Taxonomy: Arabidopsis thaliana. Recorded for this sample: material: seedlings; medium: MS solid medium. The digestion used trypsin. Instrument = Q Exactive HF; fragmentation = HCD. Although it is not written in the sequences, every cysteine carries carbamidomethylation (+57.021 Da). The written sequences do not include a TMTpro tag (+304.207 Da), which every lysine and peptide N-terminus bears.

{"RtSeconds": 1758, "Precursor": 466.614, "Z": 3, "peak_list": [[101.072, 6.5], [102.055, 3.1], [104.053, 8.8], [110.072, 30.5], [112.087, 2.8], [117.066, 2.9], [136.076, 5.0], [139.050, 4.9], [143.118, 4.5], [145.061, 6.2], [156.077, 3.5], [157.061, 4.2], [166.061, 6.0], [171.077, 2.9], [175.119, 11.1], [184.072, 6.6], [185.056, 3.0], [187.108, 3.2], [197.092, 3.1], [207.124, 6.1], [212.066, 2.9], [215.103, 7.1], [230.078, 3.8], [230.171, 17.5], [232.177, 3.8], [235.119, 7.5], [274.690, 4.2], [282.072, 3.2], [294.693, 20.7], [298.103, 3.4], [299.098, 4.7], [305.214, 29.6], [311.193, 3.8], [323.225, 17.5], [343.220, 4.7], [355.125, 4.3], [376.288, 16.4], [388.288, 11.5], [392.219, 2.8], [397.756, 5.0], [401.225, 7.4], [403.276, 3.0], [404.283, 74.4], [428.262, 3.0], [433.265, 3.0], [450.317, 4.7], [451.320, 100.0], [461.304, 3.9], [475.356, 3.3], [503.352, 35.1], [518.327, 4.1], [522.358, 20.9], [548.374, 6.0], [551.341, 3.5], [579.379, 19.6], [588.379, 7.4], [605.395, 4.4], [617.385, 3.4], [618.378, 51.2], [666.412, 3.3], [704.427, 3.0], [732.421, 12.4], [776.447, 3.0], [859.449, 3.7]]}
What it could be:
* VVDNSGAK	0.99
Modified residues: only the fixed ones
Elemental formula: C48[13C]14H106N12[15N]4O19
Monoisotopic mass: 1396.8171 Da
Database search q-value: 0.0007
Order not fixed by the main ion series: none
Annotated peaks: 117.066 is int. SG-CO; 145.061 is int. SG; 187.108 is int. VD-CO; 215.103 is int. VD; 230.078 is int. DN; 305.214 is cleaved tag; 376.288 is a(1); 404.283 is b(1); 451.320 is y(1); 475.356 is a(2); 503.352 is b(2); 522.358 is y(2); 579.379 is y(3); 618.378 is b(3); 666.412 is y(4); 704.427 is a(4); 732.421 is b(4); 859.449 is b(6)-NH3